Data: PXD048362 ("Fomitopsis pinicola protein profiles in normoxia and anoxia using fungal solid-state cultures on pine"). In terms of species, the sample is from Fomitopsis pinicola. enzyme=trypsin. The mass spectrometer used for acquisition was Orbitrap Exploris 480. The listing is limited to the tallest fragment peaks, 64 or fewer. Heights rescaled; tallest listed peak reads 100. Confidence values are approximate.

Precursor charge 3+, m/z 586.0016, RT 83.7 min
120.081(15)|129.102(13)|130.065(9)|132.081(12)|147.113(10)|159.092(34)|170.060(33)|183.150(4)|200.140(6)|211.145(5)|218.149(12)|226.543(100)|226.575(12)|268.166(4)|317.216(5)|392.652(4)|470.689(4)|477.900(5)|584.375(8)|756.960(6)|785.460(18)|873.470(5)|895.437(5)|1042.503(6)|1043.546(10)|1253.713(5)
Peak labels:
120.081	imm(F)
129.102	y1-H2O
147.113	y1
159.092	imm(W)
200.140	y2-H2O
218.149	y2
268.166	int(LGP)
317.216	y3
584.375	y6
785.460	y15++
895.437	b8-NH3
1042.503	b9-NH3
Putative peptide: WGVNRLEGFLGPLVAK (fairly confident)
Elemental formula: C83H130N22O20; Calculated mass: 1754.9832 Da; Error: -0.1 ppm; Protein match: Delta-aminolevulinic acid dehydratase (FOMPIDRAFT_1153232, S8F668); Residues whose order the peaks leave open: G2-L10, G11-L13